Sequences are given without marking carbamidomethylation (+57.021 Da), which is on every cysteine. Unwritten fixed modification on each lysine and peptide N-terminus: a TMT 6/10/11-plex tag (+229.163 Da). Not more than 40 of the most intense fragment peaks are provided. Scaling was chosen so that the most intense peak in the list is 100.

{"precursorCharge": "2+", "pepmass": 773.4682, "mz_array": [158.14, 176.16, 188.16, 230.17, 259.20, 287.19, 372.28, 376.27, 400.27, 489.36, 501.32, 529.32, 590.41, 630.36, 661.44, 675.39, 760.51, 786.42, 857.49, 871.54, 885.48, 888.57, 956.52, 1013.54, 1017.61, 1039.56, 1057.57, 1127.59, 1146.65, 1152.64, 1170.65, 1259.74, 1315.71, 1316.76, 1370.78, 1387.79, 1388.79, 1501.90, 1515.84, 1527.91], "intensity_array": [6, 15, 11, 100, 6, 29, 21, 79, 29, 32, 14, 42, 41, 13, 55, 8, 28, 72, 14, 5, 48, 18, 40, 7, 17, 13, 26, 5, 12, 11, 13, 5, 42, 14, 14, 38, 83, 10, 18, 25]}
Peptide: GLEEQVATLK
Confidence: 99%
Elemental formula: C63[13C]8H122N14[15N]2O21
Backbone bonds with an ion: 9 of 9
Precursor neutral mass: 1544.922 Da
Order not fixed by the main ion series: none
Peak annotations: tag ion = 230.17; a1+ = 259.20; b1+ = 287.19; a2+ = 372.28; y1+ = 376.27; b2+ = 400.27; y2+ = 489.36; a3+ = 501.32; b3+ = 529.32; y3+ = 590.41; y4+ = 661.44; y5+ = 760.51; b5+ = 786.42; a6+ = 857.49; y6-NH3+ = 871.54; b6+ = 885.48; y6+ = 888.57; b7+ = 956.52; y7+ = 1017.61; b8-H2O+ = 1039.56; b8+ = 1057.57; y8+ = 1146.65; b9-H2O+ = 1152.64; b9+ = 1170.65; y9+ = 1259.74

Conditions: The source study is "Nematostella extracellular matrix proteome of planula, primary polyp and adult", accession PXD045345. Source species: Nematostella vectensis. Sample conditions: material: decellularized mesoglea (extracellular matrix). Enzyme used for proteolysis: trypsin. Spectra from Q Exactive.